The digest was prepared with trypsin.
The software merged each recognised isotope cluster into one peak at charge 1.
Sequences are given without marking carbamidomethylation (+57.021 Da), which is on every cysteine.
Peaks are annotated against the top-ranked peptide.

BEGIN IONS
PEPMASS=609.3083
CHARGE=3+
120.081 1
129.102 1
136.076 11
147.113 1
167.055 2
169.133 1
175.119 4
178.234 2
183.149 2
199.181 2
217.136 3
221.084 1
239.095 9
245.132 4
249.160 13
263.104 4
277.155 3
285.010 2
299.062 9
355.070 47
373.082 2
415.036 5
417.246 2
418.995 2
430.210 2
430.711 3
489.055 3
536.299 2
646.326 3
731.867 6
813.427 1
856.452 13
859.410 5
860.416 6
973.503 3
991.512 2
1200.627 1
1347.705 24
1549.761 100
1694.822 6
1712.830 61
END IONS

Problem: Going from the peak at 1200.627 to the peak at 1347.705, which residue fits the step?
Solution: That is a gap of 147.078, so it matches phenylalanine (F) (residue mass 147.068).

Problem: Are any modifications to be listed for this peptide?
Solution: No reportable modification.

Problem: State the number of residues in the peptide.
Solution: Residue count: 14.

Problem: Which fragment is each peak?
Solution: y1 +R (175.119) | y3 +IE (417.246) | y8 2+ (536.299) | y9 +E (1200.627) | y10 +F (1347.705) | y11 2+ +D (731.867) | y12 +S (1549.761) | y13 +Y (1712.830) | b2 +IY (277.155) | y6-NH3 (813.427) | y13-H2O (1694.822) | a2 (249.160) | internal-DF (263.104) | F immonium (120.081) | Y immonium (136.076)

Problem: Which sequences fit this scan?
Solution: IYSDFEQIRQEIER, probability 0.99

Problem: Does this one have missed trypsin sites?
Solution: 1, located after R9.

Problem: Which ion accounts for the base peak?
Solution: m/z 1549.761 is y12: the last 12 residues (SDFEQIRQEIER), charge 1+.

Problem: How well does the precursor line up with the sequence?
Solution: The m/z should be 609.3075 in theory, so the error is +1.3 ppm.